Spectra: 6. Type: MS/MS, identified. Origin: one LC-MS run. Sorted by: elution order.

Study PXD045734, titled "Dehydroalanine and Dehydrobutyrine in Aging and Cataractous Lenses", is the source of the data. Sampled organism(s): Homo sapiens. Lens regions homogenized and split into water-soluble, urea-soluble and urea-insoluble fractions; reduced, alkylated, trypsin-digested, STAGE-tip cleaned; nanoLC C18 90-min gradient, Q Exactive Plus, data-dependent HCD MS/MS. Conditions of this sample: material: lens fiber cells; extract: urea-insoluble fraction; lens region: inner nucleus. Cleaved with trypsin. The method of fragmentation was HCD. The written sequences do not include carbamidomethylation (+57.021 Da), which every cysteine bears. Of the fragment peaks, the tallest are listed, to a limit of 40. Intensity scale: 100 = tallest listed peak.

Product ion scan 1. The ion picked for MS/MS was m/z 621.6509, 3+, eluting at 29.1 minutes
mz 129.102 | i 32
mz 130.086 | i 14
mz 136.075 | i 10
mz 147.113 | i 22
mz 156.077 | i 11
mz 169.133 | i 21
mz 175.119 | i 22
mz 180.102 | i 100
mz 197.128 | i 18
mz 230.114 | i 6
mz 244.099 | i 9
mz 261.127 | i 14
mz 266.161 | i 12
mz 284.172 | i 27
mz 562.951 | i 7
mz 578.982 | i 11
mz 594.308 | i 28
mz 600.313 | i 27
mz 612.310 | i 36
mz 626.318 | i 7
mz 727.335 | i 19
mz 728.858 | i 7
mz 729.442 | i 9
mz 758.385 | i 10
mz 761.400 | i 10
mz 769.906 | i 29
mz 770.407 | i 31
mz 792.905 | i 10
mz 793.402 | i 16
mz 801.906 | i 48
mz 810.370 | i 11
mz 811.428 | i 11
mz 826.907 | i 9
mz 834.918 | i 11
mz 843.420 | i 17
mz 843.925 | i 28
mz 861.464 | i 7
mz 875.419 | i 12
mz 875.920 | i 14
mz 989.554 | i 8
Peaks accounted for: y1 147.113, y2 284.172, y5 612.310, y6 727.335, y12++ 758.385, y13++ 801.906, y14++ 875.419, b2 261.127, b7 861.464, b8 989.554, b10++ 626.318, y1-H2O 129.102, y1-NH3 130.086, y2-H2O 266.161, y7-CH4SO 810.370, y13-CH4SO++ 769.906, y13-H2O++ 792.905, y14-CH4SO++ 843.420, b2-CH4SO 197.128, precursor-CH4SO+++ 600.313, y13-CH4SO++ M+1 770.407, y13-H2O++ M+1 793.402, y14-CH4SO++ M+1 843.925, y14++ M+1 875.920
First choice: LM[Oxidation]SFRPIKM[Oxidation]DAQEHK - 0.99

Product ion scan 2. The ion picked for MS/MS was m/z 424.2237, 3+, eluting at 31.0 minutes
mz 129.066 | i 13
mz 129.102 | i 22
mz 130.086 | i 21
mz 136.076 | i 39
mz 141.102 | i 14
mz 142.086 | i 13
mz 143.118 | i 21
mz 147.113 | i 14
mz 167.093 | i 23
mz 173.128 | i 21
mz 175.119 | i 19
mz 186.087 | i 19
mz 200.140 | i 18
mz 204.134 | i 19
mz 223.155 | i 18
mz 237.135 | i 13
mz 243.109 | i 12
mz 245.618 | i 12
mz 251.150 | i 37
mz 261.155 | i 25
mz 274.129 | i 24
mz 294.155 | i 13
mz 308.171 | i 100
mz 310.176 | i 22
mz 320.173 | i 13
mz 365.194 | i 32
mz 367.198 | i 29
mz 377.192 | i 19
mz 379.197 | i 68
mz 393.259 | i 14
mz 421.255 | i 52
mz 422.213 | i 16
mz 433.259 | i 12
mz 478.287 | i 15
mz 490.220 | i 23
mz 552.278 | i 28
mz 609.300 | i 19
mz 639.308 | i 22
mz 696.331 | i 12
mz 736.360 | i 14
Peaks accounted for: y1 147.113, y2 204.134, y5 552.278, y6 639.308, y1-H2O 129.102, y1-NH3 130.086, b5-NH3++ 308.171, imm(Y) 136.076
First choice: KRPYSSFSNGK - 0.90

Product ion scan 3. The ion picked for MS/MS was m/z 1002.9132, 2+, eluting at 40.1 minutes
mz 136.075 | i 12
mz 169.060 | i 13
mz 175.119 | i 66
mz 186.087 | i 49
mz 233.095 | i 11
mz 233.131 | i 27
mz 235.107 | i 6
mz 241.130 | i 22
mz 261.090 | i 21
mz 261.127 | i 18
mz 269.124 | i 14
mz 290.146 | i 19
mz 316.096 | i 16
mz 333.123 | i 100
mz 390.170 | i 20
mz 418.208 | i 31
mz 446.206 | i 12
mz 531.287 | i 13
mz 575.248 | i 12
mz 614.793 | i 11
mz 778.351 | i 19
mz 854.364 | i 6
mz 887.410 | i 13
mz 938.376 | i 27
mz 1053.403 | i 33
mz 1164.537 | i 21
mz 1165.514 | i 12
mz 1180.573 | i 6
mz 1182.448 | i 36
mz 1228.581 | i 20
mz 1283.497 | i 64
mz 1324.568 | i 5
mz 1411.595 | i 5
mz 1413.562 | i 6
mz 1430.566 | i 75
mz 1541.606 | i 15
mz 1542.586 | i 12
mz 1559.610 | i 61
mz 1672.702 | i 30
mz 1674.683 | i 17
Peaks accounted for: y1 175.119, y2 290.146, y3 418.208, y4 531.287, y6 778.351, y7 938.376, y8 1053.403, y9 1182.448, y10 1283.497, y11 1430.566, y12 1559.610, y13 1672.702, b2 186.087, b3 333.123, b4 446.206, b5 575.248, y12-H2O 1541.606, y12-NH3 1542.586, b2-NH3 169.060, b3-CH4SO 269.124, b3-NH3 316.096, M[Oxidation]I-CO internal 233.131, M[Oxidation]I internal 261.127, M[Oxidation]IE internal 390.170
First choice: GQM[Oxidation]IEFTEDCSCLQDR - 0.99

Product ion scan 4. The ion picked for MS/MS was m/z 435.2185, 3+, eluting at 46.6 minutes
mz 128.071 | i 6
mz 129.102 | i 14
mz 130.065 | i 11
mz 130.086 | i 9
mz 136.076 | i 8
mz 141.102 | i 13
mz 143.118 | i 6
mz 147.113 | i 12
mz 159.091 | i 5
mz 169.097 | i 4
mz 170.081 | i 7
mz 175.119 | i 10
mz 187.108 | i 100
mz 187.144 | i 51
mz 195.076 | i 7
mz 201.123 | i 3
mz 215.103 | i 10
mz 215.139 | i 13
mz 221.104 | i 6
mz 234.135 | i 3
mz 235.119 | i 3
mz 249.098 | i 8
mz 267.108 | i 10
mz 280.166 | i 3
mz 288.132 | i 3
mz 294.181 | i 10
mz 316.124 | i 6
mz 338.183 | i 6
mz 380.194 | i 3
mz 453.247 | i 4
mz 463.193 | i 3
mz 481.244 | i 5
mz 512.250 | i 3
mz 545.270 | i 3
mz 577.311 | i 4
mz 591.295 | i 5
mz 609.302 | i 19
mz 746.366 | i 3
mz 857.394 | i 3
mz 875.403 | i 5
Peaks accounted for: y1 147.113, y2 294.181, y5 609.302, y6 746.366, y7 875.403, b2 187.108, y1-H2O 129.102, y1-NH3 130.086, y5-H2O 591.295, y7-H2O 857.394, b2-H2O 169.097, EH-H2O internal 249.098, EH internal 267.108, NSN internal 316.124, NSNF internal 463.193
First choice: SVNKEHNSNFK - 0.99

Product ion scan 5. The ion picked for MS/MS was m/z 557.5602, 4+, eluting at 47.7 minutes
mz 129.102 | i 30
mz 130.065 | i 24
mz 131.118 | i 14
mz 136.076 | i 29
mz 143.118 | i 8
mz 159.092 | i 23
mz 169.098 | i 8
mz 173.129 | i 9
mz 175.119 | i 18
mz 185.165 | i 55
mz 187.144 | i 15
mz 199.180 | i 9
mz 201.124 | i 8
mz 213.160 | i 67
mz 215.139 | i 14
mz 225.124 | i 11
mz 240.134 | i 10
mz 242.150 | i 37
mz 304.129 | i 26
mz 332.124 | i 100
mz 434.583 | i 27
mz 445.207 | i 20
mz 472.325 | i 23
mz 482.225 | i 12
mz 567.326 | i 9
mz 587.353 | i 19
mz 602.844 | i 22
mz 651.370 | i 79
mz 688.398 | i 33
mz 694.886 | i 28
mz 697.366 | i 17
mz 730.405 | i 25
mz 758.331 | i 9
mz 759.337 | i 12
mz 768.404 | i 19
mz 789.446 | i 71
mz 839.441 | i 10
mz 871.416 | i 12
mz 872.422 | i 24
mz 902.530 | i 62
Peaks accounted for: y9++ 567.326, y10++ 602.844, y11++ 651.370, y11+++ 434.583, y12++ 694.886, y13++ 730.405, b6 697.366, b7 768.404, b8 839.441, imm(W) 159.092
First choice: KPIDWGAASPAVQSFRRIVE - 0.90
Looks chimeric with: VLITTDLLAR [z=2] - y1 175.119, b2 213.160, y4 472.325, y5 587.353, y6 688.398, y7 789.446, y8 902.530

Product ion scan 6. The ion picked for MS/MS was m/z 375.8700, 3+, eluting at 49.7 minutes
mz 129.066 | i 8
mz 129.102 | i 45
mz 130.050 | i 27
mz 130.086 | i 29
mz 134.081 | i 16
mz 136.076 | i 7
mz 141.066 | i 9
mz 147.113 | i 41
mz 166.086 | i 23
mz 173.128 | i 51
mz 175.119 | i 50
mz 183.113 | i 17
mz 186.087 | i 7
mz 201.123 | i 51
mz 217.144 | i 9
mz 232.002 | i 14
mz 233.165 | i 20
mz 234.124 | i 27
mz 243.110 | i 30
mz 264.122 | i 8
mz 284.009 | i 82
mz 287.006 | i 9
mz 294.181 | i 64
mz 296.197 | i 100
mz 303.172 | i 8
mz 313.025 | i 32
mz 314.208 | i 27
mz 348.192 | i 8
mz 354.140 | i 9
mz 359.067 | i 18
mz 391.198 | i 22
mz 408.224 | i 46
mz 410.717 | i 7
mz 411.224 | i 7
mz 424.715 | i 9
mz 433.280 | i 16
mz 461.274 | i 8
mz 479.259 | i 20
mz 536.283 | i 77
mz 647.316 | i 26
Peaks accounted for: y1 147.113, y2 294.181, y3 408.224, y4 479.259, y5 536.283, b2 201.123, b3 314.208, b4 461.274, y1-H2O 129.102, y1-NH3 130.086, y3-NH3 391.198, y6-H2O 647.316, b2-H2O 183.113, b3-H2O 296.197, a2 173.128, a4 433.280, GA internal 129.066, AN internal 186.087, GAN internal 243.110, SLF internal 348.192
First choice: ISLFEGANFK - 0.99